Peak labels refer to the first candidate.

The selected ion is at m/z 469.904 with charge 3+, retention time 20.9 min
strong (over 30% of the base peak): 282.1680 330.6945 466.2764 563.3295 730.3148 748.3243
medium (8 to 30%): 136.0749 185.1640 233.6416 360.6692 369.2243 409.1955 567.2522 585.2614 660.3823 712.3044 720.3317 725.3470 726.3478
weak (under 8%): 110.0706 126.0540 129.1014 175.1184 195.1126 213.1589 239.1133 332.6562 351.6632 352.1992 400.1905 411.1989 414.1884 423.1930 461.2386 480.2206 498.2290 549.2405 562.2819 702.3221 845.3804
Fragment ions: 175.1184 -> y1, 369.2243 -> y3, 466.2764 -> y4, 233.6416 -> y4++, 563.3295 -> y5, 282.1680 -> y5++, 660.3823 -> y6, 330.6945 -> y6++, 411.1989 -> b4, 498.2290 -> b5, 585.2614 -> b6, 748.3243 -> b7, 845.3804 -> b8, 423.1930 -> b8++, 352.1992 -> y3-NH3, 480.2206 -> b5-H2O, 567.2522 -> b6-H2O, 730.3148 -> b7-H2O, 414.1884 -> b8-H2O++, 720.3317 -> a7, 195.1126 -> PP internal, 239.1133 -> TH internal, 110.0706 -> imm H, 136.0749 -> imm Y
Suggested sequence: ATHTSSYPPPPPR
Certainty: 99%
Close rivals: none
Modifications: none; Formula: C63H94N18O19; Share of listed intensity explained: 80%; Cleavages seen: 8 of 12; Observed mass: 1406.690 Da; Peptide ends: one end was not made by the enzyme

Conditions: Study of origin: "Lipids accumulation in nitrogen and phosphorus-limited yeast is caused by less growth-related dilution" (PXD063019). The study's record names Yarrowia lipolytica and Rhodotorula toruloides. The peptides result from digestion with trypsin. MS2 fragmentation method: HCD.